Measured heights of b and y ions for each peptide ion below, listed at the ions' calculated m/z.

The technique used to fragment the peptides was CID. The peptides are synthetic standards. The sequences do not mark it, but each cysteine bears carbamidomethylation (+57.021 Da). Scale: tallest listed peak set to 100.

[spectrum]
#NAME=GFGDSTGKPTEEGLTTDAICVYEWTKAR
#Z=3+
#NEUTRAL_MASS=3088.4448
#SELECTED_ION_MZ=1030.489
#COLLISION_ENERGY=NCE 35
                m/z  relative abundance          Annotation
            374.251                   2                  y3
            377.146                   2                  b4
            464.178                   1                  b5
            475.299                   5                  y4
            477.246                   1                y7++
            526.780                   2                y8++
            565.225                   3                  b6
            606.795                  10                y9++
            622.247                   3                  b7
            632.278                   2               b13++
            661.378                  19                  y5
            663.337                   2               y10++
            688.820                   2               b14++
            698.856                  14               y11++
            750.342                  12                  b8
            756.369                   3               y12++
            789.868                   1               b16++
            790.421                  15                  y6
            806.893                   4               y13++
            847.394                   6                  b9
            857.417                   6               y14++
            882.900                   4               b18++
            913.959                   4               y15++
            939.442                   4               b19++
            942.470                  13               y16++
            948.442                   2                 b10
            953.484                  41                  y7
           1006.991                   5               y17++
           1019.457                   5               b20++
           1052.552                  20                  y8
           1068.991                   1               b21++
           1071.512                   4               y18++
           1077.485                   4                 b11
           1122.036                   4               y19++
           1150.523                   2               b22++
           1170.562                 100               y20++
           1206.527                   8                 b12
           1212.583                  49                  y9
           1215.044                  12               b23++
           1234.610                   7               y21++
           1263.549                  23                 b13
           1313.645                   8               y23++
           1325.667                  16                 y10
           1357.161                   5               y24++
           1358.608                   3               b25++
           1376.633                   8                 b14
           1396.704                  11                 y11
           1414.674                   3               y25++
           1422.655                   2               b26++
           1443.185                   5               y26++
           1458.174                   3               b27++
           1477.681                   4                 b15
           1511.731                   7                 y12
           1612.779                   6                 y13
           1693.755                   5                 b17
           1713.827                   3                 y14
           1764.792                   2                 b18
           1877.876                   5                 b19

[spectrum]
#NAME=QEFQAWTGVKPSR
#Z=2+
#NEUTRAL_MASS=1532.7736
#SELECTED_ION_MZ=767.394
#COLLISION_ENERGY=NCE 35
                m/z  relative abundance          Annotation
            258.108                   6                  b2
            262.151                   2                  y2
            359.204                  79                  y3
            372.722                   2                y7++
            405.177                  10                  b3
            465.761                   6                y8++
            487.299                  70                  y4
            501.280                   8                y9++
            533.235                   7                  b4
            565.309                   8               y10++
            586.367                  21                  y5
            588.296                  18               b10++
            604.273                  12                  b5
            636.822                   6               b11++
            638.844                 100               y11++
            643.389                  60                  y6
            680.338                   4               b12++
            703.365                  20               y12++
            744.436                  82                  y7
            790.352                   9                  b6
            891.400                  10                  b7
            930.516                  67                  y8
            948.421                   3                  b8
           1001.553                  46                  y9
           1047.489                  22                  b9
           1129.611                  18                 y10
           1175.584                   7                 b10
           1272.637                   2                 b11
           1276.680                  12                 y11
           1359.669                   4                 b12

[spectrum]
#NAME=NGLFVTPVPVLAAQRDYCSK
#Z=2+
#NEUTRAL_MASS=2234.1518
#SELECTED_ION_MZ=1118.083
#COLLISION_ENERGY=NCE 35
                m/z  relative abundance          Annotation
            394.175                   4                  y3
            432.224                  10                  b4
            531.293                   3                  b5
            557.239                  25                  y4
            632.340                   9                  b6
            655.830                   4               y11++
            672.266                   3                  y5
            704.356                  13               y12++
            729.393                   4                  b7
            753.890                   7               y13++
            782.454                   4               b15++
            802.417                  26               y14++
            828.461                  20                  b8
            839.967                   3               b16++
            852.941                  38               y15++
            902.475                  13               y16++
            921.499                   7               b17++
            925.514                  12                  b9
            956.425                  16                  y7
            976.009                  41               y17++
           1001.514                  12               b18++
           1024.583                   6                 b10
           1027.463                  29                  y8
           1032.551                  19               y18++
           1045.030                  17               b19++
           1061.062                  29               y19++
           1098.500                  23                  y9
           1137.667                   3                 b11
           1211.584                  13                 y10
           1279.741                  14                 b13
           1310.652                   4                 y11
           1407.799                  68                 b14
           1506.773                   6                 y13
           1563.901                   3                 b15
           1603.826                 100                 y14
           1678.927                  17                 b16
           1704.874                  32                 y15
           1803.942                   6                 y16
           1841.991                   4                 b17
           1951.011                   4                 y17

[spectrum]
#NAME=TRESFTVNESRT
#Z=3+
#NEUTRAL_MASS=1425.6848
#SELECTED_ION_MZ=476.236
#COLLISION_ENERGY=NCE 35
                m/z  relative abundance          Annotation
            258.156                   2                  b2
            276.167                   5                  y2
            303.646                  42                y5++
            311.153                   3                b5++
            353.180                  25                y6++
            361.677                  21                b6++
            363.199                  36                  y3
            387.199                   2                  b3
            403.704                   7                y7++
            411.211                  56                b7++
            468.233                   6                b8++
            492.241                  28                  y4
            532.754                  30                b9++
            576.270                   5               b10++
            606.284                 100                  y5
            621.299                  11                  b5
            654.321                  26               b11++
            705.353                   8                  y6
            722.347                  29                  b6
            821.415                  25                  b7